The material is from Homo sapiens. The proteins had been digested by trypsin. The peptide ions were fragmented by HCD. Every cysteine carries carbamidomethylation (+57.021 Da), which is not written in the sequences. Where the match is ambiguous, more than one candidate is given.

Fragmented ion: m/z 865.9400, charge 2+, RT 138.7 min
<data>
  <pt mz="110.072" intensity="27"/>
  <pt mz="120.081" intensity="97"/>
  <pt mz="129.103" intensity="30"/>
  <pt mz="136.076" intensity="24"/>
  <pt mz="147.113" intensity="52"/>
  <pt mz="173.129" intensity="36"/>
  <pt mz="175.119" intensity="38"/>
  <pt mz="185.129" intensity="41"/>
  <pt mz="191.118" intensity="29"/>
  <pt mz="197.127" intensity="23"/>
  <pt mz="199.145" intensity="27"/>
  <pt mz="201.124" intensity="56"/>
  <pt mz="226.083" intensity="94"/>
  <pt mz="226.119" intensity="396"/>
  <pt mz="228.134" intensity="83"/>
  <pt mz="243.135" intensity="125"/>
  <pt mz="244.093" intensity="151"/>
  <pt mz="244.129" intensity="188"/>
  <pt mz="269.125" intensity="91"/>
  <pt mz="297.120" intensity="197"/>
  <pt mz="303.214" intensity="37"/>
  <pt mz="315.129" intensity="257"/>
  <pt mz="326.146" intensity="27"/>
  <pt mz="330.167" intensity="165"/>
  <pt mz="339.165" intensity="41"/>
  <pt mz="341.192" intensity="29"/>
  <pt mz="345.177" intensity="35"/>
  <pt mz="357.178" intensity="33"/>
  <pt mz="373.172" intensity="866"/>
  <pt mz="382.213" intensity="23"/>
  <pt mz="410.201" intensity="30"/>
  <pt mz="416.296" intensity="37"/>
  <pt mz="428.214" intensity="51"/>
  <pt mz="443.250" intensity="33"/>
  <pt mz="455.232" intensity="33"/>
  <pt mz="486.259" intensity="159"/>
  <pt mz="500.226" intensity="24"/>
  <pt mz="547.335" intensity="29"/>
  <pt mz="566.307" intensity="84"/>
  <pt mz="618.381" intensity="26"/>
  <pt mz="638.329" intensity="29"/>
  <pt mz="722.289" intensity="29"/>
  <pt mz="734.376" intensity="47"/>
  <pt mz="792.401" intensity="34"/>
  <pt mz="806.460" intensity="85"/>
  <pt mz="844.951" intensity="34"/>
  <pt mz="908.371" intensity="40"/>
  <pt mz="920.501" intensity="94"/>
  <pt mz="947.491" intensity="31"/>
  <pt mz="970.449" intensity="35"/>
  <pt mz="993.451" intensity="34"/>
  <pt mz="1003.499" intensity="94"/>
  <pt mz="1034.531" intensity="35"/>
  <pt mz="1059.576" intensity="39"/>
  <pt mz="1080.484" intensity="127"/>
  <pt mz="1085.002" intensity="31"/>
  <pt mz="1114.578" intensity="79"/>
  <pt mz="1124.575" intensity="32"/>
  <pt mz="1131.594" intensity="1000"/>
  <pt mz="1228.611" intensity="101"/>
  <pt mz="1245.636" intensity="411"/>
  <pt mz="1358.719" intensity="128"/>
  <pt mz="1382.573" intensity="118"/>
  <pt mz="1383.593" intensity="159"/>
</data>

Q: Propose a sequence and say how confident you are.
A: (+43.01)-SLELNPNNSTAMLRK, probable

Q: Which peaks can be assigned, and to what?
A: 129.10 -> y1-H2O | 147.11 -> y1 | 226.12 -> b2-H2O | 228.13 -> internal-LN | 243.14 -> internal-LE | 244.13 -> b2 | 303.21 -> y2 | 326.15 -> internal-NPN | 339.17 -> internal-ELN-H2O | 345.18 -> a3 | 357.18 -> internal-ELN | 373.17 -> b3 | 416.30 -> y3 | 486.26 -> b4 | 547.34 -> y4 | 566.31 -> y10^2 | 618.38 -> y5 | 792.40 -> y14-NH3^2 | 806.46 -> y7 | 920.50 -> y8 | 1034.53 -> y9 | 1114.58 -> y10-NH3 | 1131.59 -> y10 | 1228.61 -> y11-NH3 | 1245.64 -> y11 | 1358.72 -> y12

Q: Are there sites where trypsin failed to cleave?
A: 1 missed: after R14.

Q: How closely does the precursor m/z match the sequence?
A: Error in ppm: -7.3 (calculated m/z 865.9463).